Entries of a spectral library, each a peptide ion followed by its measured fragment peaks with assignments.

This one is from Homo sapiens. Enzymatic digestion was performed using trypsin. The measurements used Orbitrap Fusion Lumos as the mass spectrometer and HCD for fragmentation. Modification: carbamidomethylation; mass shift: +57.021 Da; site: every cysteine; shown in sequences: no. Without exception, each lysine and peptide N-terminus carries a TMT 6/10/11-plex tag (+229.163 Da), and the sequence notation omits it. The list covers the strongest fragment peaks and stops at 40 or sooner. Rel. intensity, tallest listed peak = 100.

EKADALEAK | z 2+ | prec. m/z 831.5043
147.112 16
173.128 14
178.326 85
186.124 12
201.087 41
204.134 33
230.170 100 tag ion
236.119 13
314.171 45 ALE internal
317.215 23
318.225 21
373.638 11
376.278 25 y1
383.194 31
404.252 43
405.255 44
447.313 25 y2
496.275 21
497.280 48
530.297 21
576.356 13 y3
619.379 13
642.373 14
643.379 34
673.446 42
716.471 13 b2
716.911 14
742.446 20
760.472 34 y5
787.513 16 b3
813.470 23
822.506 16 precursor-H2O 2+
902.535 49 b4
967.494 15
1069.612 14
1215.702 22 b7
1303.779 13
1504.883 31
1505.878 44
1506.889 67
Match confidence: almost certain

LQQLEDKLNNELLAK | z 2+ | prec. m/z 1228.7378
136.633 21
136.646 14
173.150 11
178.318 51
178.338 43
230.170 100 tag ion
315.258 9 a1
343.254 18 b1
356.222 8
376.277 52 y1
447.315 40 y2
471.314 19 b2
560.396 23 y3
599.370 19 b3
673.487 13 y4
750.979 14 y9 2+
751.483 39
841.494 16 b5
879.003 9
892.518 13
893.006 21
893.510 38
949.545 22
950.051 32
956.527 34 b6
1006.087 20
1006.590 36
1042.110 22
1049.613 12
1058.097 8
1142.679 9
1143.687 15 y8
1151.676 14
1152.183 28
1211.691 10
1220.734 59
1314.800 10
1427.856 14
1501.951 11
1616.987 8
Match confidence: almost certain

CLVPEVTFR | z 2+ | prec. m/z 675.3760
120.080 19 F immonium
136.075 7
175.118 42 y1
178.329 28
221.127 10 TF-CO internal
227.101 15 PE internal
230.169 45 tag ion
249.123 6 TF internal
288.202 28
305.160 15 y2-NH3
326.170 13 VPE internal
362.205 22 a1
376.275 12
390.200 45 b1
406.207 7 y3-NH3
409.206 8
473.327 28
475.288 14 a2
503.284 51 b2
522.302 32 y4
574.359 14 a3
602.352 100 b3
653.362 13
666.370 9 precursor-H2O 2+
731.370 15 y6-NH3
748.398 61 y6
800.449 6 a5
828.447 48 b5
847.466 20 y7
927.518 18 b6
960.549 31 y8
1010.554 8 b7-H2O
1028.563 12 b7
1120.578 23
1175.602 6
1177.602 8
1191.624 9
1192.619 29
1193.618 48
1194.626 68
Match confidence: almost certain

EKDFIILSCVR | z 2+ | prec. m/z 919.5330
136.076 18
173.149 12
175.119 42 y1
178.318 52
178.338 50
230.170 63 tag ion
416.254 13
489.788 29
521.249 14 y4
532.330 17
546.329 46 b5 2+
602.872 67 b6 2+
634.342 12 y5
659.413 29 b7 2+
693.924 13 b8-H2O 2+
702.927 18 b8 2+
737.439 17
740.431 35 y10 2+
747.408 18 y6
768.944 22
831.498 79 b3
832.475 16 b10 2+
841.469 16
841.971 21
874.030 17
898.524 14
910.527 33 precursor-H2O 2+
911.024 42 precursor-NH3 2+
978.560 14 b4
1007.572 100 y8
1063.646 14
1091.654 27 b5
1122.600 16 y9
1204.741 20 b6
1317.820 24 b7
1608.890 12
1665.922 13
1680.928 22
1681.940 46
1682.933 57
Match confidence: almost certain